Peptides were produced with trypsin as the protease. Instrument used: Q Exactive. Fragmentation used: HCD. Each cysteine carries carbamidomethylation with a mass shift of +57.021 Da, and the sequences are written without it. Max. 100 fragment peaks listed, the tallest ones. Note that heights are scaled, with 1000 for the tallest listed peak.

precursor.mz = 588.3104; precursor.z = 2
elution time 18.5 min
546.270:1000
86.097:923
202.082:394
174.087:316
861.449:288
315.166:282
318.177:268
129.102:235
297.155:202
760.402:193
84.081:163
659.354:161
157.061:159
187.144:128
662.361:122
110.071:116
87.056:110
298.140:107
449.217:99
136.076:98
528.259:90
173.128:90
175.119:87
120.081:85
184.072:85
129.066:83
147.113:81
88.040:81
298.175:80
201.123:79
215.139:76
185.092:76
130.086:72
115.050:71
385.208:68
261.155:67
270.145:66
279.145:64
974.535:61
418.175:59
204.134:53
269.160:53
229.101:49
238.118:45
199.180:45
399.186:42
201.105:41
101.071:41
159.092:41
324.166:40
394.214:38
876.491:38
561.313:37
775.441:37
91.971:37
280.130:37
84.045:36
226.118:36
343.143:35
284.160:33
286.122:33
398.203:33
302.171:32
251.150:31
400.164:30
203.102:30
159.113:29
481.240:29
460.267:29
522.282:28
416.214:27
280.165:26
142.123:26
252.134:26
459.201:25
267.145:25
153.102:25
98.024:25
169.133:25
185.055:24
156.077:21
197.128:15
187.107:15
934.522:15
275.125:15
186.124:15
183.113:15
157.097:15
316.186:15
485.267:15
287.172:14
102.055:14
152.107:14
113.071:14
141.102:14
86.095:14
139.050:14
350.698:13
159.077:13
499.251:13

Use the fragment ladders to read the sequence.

From precursor m/z 588.3104 and charge 2+, the neutral mass comes to 1174.606 Da.

Reading the y ions from the C-terminus, with water plus a proton (19.018) as the start:
y1 147.113: +128.095 = K
y2 204.134: +57.021 = G
y3 261.155: +57.021 = G
y4 318.177: +57.022 = G
y5 449.217: +131.040 = M
y6 546.270: +97.053 = P
y7 659.354: +113.084 = L/I
y8 760.402: +101.048 = T
y9 861.449: +101.047 = T
y10 974.535: +113.086 = L/I
Final y -> MH+: 201.08 = a gap that may be N + S (this step gives no order)

b series, N-terminal residue first, counted from a proton (1.007):
b2 202.082: +201.075 = a gap that may be N + S (this step gives no order)
b3 315.166: +113.084 = L/I
b4 416.214: +101.048 = T

Sequence with mass gaps: <gap 201.075>LTTLPMGGGK. Leu and Ile weigh the same, so both are written L.

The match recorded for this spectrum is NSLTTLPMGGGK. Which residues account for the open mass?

201.075 Da is NS, whose residues add up to 201.075.
Calculated mass 1174.602 Da; observed 1174.606 Da.

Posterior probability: 0.99
Ion assignments: K-NH3 immonium (84.081); L/I immonium (86.097); a1+ (87.056); int GG (115.050); y1-H2O+ (129.102); y1-NH3+ (130.086); y1+ (147.113); int SL-CO (173.128); a2+ (174.087); int SL-H2O (183.113); b2-H2O+ (184.072); b2-NH3+ (185.055); int TT-H2O (185.092); y2-H2O+ (186.124); y2-NH3+ (187.107); int LT-CO (187.144); int LT-H2O (197.128); int PM-CO (201.105); int SL (201.123); b2+ (202.082); int TT (203.102); y2+ (204.134); int LT (215.139); int PM (229.101); y3+ (261.155); int SLT-H2O (284.160); int PMG (286.122); a3+ (287.172); b3-H2O+ (297.155); b3-NH3+ (298.140); int LTT-H2O (298.175); int SLT (302.171); b3+ (315.166); int LTT (316.186); y4+ (318.177); int PMGG (343.143); b4-H2O+ (398.203); b4-NH3+ (399.186); int PMGGG (400.164); b4+ (416.214); y5+ (449.217); b5-H2O+ (499.251); y11-H2O++ (522.282); y6+ (546.270); y7+ (659.354); y8+ (760.402); y9+ (861.449); y10+ (974.535)